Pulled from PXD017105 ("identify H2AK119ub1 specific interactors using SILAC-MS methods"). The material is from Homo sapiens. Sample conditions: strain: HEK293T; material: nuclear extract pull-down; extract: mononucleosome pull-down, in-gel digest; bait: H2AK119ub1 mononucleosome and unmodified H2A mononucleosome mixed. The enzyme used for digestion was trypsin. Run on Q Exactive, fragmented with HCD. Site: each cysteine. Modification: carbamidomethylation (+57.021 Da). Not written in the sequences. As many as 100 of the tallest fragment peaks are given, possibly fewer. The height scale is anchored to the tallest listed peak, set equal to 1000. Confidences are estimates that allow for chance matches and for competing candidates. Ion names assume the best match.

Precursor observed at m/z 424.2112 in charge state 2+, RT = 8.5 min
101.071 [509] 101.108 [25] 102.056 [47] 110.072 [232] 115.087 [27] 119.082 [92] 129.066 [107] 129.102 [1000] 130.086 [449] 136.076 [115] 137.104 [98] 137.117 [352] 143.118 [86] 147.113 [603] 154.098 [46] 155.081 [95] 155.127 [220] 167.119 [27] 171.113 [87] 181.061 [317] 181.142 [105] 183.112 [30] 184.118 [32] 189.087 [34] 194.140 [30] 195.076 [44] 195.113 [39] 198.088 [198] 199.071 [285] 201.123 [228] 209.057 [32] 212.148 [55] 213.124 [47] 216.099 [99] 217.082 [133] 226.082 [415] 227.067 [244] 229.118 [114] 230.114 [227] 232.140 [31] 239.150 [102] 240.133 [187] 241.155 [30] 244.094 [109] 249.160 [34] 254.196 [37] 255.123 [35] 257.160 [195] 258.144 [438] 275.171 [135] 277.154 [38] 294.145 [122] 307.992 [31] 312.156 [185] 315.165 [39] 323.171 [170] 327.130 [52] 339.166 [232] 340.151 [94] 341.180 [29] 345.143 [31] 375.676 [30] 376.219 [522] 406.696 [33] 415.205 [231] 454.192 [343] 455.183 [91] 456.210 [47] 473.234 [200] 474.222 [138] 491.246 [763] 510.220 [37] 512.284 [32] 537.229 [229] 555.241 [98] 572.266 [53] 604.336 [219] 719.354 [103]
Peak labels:
y1+ +K	147.113
y2+ +Q	275.171
y3+ +T	376.219
y4+ +D	491.246
y5+ +I	604.336
y6+ +D	719.354
b2+ +QD	244.094
y1-H2O+	129.102
y1-NH3+	130.086
y2-H2O+	257.160
y2-NH3+	258.144
y4-H2O+	473.234
y4-NH3+	474.222
b2-H2O+	226.082
b2-NH3+	227.067
b3-H2O+	339.166
b3-NH3+	340.151
b4-H2O+	454.192
b5-H2O+	555.241
a1+	101.071
a2+	216.099
prec-H2O++	415.205
internal DT-CO	189.087
internal DT-H2O	199.071
internal DI-CO	201.123
internal DT	217.082
internal DI	229.118
internal TQ	230.114
internal DTQ-H2O	327.130
internal DTQ	345.143
immonium K	101.108
Best candidate: QDIDTQK
Match probability: 99%
Close rivals: nothing close
Bond coverage: 6 of 6
Protein's organism: Homo sapiens
Residues whose order the peaks leave open: none